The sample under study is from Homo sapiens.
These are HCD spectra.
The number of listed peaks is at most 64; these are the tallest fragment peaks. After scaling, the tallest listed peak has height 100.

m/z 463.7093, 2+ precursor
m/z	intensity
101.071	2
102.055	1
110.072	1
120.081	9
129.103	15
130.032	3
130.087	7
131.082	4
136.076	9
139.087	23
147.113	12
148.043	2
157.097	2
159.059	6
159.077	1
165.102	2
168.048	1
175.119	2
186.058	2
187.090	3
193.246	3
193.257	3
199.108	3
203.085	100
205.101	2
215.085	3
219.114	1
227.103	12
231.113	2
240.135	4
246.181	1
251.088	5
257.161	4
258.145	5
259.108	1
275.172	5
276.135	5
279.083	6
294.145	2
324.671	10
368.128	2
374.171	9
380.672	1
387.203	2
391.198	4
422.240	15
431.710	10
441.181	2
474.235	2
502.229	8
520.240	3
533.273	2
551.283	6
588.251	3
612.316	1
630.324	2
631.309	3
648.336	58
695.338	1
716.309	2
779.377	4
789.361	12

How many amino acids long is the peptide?
It has 7 residues.

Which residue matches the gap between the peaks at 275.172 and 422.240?
gap=147.068; residue=phenylalanine (F); residue mass=147.068

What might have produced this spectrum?
M[Oxidation]MPEFQK, 98%

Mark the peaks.
  147.113 y1+
  275.172 y2+
  422.240 y3+
  551.283 y4+
  648.336 y5+
  324.671 y5++
  779.377 y6+
  279.083 b2+
  129.103 y1-H2O+
  130.087 y1-NH3+
  257.161 y2-H2O+
  258.145 y2-NH3+
  533.273 y4-H2O+
  630.324 y5-H2O+
  631.309 y5-NH3+
  215.085 b2-CH4SO+
  441.181 b4-CH4SO+
  588.251 b5-CH4SO+
  716.309 b6-CH4SO+
  251.088 a2+
  431.710 precursor-CH4SO++
  374.171 int. PEF
  502.229 int. PEFQ
  101.071 Q immonium
  102.055 E immonium
  120.081 F immonium